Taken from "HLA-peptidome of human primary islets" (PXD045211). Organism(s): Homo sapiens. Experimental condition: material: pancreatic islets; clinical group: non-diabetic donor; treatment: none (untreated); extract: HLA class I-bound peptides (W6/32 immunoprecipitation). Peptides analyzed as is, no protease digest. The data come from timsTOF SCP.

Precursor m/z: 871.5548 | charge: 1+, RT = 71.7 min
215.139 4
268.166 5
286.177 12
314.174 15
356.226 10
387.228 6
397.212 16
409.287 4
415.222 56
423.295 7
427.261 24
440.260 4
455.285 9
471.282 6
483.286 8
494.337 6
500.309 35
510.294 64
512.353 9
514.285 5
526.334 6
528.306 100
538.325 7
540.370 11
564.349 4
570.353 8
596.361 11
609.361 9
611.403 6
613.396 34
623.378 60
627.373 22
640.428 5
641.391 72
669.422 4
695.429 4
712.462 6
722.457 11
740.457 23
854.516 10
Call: TLAELLVL
Confidence: 0.99
Precursor mass error: +5.6 ppm | Share of listed intensity explained: 78% | Bonds covered: 6 of 7 | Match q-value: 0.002 | Organism: Homo sapiens | Measured neutral mass: 870.548 Da | Order taken from the database: T1-L2
Peaks accounted for: 215.139 = b2, 286.177 = b3, 314.174 = internal LAE, 387.228 = a4, 397.212 = b4-H2O, 415.222 = b4, 427.261 = internal LAEL, 455.285 = internal ELLV, 500.309 = a5, 510.294 = b5-H2O, 528.306 = b5, 613.396 = a6, 623.378 = b6-H2O, 641.391 = b6, 712.462 = a7, 722.457 = b7-H2O, 740.457 = b7, 854.516 = p-NH3